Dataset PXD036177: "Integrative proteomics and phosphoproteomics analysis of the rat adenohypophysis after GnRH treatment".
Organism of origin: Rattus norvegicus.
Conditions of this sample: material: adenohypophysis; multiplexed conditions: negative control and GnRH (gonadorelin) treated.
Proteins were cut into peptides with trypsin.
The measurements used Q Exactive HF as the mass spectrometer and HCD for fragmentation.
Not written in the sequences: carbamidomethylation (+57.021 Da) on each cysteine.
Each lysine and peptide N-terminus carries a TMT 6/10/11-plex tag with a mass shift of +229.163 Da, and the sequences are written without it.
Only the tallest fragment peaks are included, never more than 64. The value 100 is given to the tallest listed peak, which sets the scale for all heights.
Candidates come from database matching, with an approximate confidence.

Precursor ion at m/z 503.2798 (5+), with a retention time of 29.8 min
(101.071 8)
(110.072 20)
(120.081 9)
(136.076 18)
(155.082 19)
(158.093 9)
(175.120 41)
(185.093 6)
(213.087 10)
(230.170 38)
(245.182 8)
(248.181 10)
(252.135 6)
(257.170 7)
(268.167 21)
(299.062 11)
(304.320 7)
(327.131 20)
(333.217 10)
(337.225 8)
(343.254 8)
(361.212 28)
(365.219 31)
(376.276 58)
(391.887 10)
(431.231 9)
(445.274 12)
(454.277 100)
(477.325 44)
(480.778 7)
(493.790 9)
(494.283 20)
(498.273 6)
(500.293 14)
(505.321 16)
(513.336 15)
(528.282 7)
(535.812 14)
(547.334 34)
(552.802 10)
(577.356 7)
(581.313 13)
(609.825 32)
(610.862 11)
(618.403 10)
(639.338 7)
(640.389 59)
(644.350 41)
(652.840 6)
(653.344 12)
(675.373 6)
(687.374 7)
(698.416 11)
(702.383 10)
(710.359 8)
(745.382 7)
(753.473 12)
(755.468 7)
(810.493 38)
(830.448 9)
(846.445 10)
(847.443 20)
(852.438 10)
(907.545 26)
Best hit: KDEESGGGSNPLQHLEK - 99%
Modifications: only the fixed ones; Chemical formula: C99[13C]12H181N26[15N]3O36; Monoisotopic mass: 2511.3538 Da; Error: +3.5 ppm; Backbone bonds with an ion: 10 of 16; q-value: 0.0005; Protein: Coatomer subunit gamma-1 (Copg1, Q4AEF8); Protein positions: 8-24; Species: Rattus norvegicus; Observed mass: 2511.363 Da; Order not fixed by the main ion series: K1-E4, S5-G6, P11-Q13
Marked peaks: {"y1": 376.276, "intact tag": 230.170, "y7(2+)": 547.334, "b8(2+)": 609.825, "y7(3+)": 365.219, "imm. H": 110.072, "y2": 505.321, "b7(2+)": 581.313, "b9(2+)": 653.344, "y3": 618.403, "b6(2+)": 552.802, "b10(2+)": 710.359, "imm. Q": 101.071, "b4(2+)": 480.778, "y4": 755.468}